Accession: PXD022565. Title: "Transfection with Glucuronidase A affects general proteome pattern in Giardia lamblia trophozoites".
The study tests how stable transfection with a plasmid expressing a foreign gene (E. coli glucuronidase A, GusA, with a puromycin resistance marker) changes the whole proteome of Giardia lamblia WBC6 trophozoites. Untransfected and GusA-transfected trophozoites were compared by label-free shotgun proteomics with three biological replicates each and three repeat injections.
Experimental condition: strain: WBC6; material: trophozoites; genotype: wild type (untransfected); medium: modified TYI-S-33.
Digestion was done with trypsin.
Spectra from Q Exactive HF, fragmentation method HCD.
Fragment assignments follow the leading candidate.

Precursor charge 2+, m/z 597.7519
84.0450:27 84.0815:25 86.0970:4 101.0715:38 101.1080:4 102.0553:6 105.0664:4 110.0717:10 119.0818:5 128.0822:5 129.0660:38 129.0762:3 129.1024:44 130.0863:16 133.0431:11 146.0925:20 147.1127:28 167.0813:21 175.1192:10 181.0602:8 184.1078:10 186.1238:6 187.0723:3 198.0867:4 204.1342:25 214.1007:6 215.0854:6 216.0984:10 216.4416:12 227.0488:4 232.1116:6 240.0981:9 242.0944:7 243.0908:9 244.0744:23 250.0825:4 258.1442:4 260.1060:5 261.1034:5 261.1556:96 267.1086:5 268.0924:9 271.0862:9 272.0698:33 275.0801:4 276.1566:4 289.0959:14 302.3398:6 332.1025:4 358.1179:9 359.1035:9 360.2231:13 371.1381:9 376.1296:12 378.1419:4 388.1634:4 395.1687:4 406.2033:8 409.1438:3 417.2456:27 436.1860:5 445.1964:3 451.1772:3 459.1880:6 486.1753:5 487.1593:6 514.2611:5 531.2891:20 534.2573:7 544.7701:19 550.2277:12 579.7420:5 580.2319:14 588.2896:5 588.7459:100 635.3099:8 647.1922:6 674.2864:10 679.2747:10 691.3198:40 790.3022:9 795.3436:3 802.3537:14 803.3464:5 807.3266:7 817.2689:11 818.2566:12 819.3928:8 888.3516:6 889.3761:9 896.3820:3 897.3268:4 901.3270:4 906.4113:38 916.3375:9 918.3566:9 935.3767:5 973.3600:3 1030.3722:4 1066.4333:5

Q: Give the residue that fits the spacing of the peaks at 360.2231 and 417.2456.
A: Subtraction gives 57.0225, which matches the residue mass of glycine (G) (57.0215).

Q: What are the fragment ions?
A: Q-17 immonium at 84.0450, K-17 immonium at 84.0815, a1 at 101.0715, K immonium at 101.1080, y1-18 at 129.1024, y1-17 at 130.0863, C(cam) immonium at 133.0431, y1 at 147.1127, y2-18 at 186.1238, int SQ-18 at 198.0867, y2 at 204.1342, int SQ at 216.0984, a2 at 261.1034, y3 at 261.1556, b2-18 at 271.0862, b2-17 at 272.0698, int C(cam)N at 275.0801, b2 at 289.0959, int C(cam)NG at 332.1025, b3-18 at 358.1179, b3-17 at 359.1035, y4 at 360.2231, b3 at 376.1296, y5 at 417.2456, y9-17^2 at 445.1964, b4-18 at 486.1753, b4-17 at 487.1593, y6-17 at 514.2611, y6 at 531.2891, p-18^2 at 588.7459, b5-17 at 647.1922, y7-17 at 674.2864, y7 at 691.3198, y8-17 at 802.3537, b7-18 at 817.2689, b7-17 at 818.2566, y9-17 at 889.3761, y9 at 906.4113, b8-18 at 916.3375, b9-18 at 973.3600, y10 at 1066.4333

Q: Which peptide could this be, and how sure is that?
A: QC(cam)SQC(cam)NGVGGK
Estimated probability: 0.99
Alternative assignments: none

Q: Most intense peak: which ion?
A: For m/z 588.7459, the assignment is p-18^2: the whole peptide after loss of water.

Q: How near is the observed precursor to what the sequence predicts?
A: Calculation gives m/z 597.7531, hence an error of -2.1 ppm.

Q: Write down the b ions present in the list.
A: b2 and b3.